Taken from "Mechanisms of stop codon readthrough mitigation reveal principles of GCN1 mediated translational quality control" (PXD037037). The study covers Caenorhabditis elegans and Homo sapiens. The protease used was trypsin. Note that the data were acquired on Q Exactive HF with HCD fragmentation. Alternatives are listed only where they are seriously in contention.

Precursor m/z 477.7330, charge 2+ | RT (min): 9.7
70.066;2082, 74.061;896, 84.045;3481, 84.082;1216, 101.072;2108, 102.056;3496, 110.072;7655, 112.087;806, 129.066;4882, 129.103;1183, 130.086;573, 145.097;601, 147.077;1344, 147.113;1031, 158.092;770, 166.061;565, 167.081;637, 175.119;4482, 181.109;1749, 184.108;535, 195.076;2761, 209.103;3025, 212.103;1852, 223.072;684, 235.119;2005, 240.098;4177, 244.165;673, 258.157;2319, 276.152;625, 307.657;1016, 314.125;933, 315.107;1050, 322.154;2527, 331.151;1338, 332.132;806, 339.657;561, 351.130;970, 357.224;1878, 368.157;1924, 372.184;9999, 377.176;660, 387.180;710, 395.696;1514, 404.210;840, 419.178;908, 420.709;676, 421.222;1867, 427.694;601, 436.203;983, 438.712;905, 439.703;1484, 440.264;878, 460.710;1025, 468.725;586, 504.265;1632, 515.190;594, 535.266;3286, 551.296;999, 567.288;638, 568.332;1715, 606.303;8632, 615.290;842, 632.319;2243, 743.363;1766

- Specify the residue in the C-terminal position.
  Arginine, symbol R.

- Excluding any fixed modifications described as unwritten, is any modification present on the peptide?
  Yes, the peptide has carbamidomethylation on C6.

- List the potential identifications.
  * NPHAVC[+57.0215]TR, 0.99

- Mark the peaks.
  * 175.12 = y(1)+
* 436.20 = y(3)+
* 535.27 = y(4)+
* 606.30 = y(5)+
* 743.36 = y(6)+
* 372.18 = y(6)++
* 420.71 = y(7)++
* 212.10 = b(2)+
* 158.09 = y(1)-NH3+
* 258.16 = y(2)-H2O+
* 195.08 = b(2)-NH3+
* 331.15 = b(3)-H2O+
* 332.13 = b(3)-NH3+
* 184.11 = a(2)+
* 468.73 = p-H2O++
* 181.11 = internal-HA-CO
* 209.10 = internal-HA
* 235.12 = internal-PH
* 70.07 = imm P
* 74.06 = imm T
* 110.07 = imm H
* 112.09 = imm R-NH3

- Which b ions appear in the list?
  b2.